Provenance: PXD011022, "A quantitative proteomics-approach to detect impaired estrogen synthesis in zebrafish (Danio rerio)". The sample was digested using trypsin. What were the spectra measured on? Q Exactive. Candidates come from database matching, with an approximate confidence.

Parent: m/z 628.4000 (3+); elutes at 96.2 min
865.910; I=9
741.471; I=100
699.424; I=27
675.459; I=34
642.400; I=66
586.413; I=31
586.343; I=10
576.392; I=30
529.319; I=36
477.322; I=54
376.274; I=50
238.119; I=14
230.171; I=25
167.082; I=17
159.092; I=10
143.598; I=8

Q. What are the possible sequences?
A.
  [TMT6plex]-ELGLVPSAVLVVTK[TMT6plex] - very strong, 99%

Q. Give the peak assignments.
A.
  376.274 y1
  477.322 y2
  576.392 y3
  675.459 y4
  529.319 b3
  642.400 b4
  741.471 b5
  230.171 whole tag

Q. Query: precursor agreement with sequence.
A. Calculated m/z: 628.4042; error: -6.7 ppm.

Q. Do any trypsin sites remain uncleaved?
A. No site was missed.

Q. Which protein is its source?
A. UBX domain-containing protein 1 (ubxn1, Q6NXA9), residues 280 to 293.

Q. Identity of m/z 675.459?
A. The peak at m/z 675.459 is assigned to y4, which represents the last 4 residues (VVTK), charge 1+.